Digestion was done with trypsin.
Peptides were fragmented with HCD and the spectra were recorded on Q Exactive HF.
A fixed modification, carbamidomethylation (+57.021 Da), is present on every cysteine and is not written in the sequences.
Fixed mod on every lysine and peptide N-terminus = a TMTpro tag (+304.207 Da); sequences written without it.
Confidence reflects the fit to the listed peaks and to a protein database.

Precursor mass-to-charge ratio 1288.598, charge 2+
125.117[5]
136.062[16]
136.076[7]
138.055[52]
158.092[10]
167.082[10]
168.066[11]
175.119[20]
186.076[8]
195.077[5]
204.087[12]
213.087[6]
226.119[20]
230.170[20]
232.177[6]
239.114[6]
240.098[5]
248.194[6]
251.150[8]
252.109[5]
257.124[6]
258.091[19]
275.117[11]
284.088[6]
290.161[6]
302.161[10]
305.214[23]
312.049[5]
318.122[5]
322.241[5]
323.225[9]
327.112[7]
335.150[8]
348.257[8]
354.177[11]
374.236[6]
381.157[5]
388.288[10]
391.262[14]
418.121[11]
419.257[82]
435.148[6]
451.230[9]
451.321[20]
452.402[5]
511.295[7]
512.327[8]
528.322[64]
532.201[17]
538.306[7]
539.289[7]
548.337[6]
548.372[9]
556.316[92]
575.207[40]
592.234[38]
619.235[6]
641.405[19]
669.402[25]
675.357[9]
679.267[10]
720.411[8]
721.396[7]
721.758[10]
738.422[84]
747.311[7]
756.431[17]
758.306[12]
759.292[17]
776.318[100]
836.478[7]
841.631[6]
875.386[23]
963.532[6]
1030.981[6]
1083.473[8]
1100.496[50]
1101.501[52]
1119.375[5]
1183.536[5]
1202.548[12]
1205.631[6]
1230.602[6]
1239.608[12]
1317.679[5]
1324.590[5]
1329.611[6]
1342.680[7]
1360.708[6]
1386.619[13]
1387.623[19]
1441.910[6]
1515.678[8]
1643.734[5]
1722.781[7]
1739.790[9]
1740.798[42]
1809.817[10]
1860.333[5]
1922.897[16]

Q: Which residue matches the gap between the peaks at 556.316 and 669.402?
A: The gap is 113.086, which matches leucine or isoleucine (L/I), residue mass 113.084.

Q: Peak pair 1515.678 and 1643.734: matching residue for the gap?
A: The observed gap, 128.056, agrees with the residue mass of glutamine (Q), 128.059.

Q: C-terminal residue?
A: Arginine, R.

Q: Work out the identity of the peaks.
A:
y1 +R	175.119
y2 +C	335.150
y4 +PC	592.234
y5 +S	679.267
y6 +P	776.318
y7 +V	875.386
y9 +PQ	1100.496
y12 +GAT	1329.611
y13 +G	1386.619
y14 +E	1515.678
y15 +Q	1643.734
b1 +N	419.257
b2 +H	556.316
b3 +L	669.402
y1-NH3	158.092
y2-NH3	318.122
y4-NH3	575.207
y6-H2O	758.306
y6-NH3	759.292
y9-NH3	1083.473
y10-H2O	1183.536
y16-H2O	1722.781
y17-H3PO4	1809.817
y18-H3PO4	1922.897
b2-H2O	538.306
b2-NH3	539.289
b4-H3PO4	738.422
b6-H3PO4	963.532
a1	391.262
a2	528.322
a3	641.405
prec-H3PO4²⁺	1239.608
internal-PQ	226.119
internal-HL	251.150
internal-PC	258.091
internal-PCC	418.121
tag ion	305.214
y9+i	1101.501
y13+i	1387.623

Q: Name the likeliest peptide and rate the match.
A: NHLS[Phospho]PQEGGATPQVPSPCCR
Assignment confidence: strong, 90%

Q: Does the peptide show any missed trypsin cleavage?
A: Count: 0.

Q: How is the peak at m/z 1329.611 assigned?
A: What appears at m/z 1329.611 is y12, namely the last 12 residues (GATPQVPSPCCR), charge 1+.

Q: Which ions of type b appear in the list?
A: b1, b2 and b3.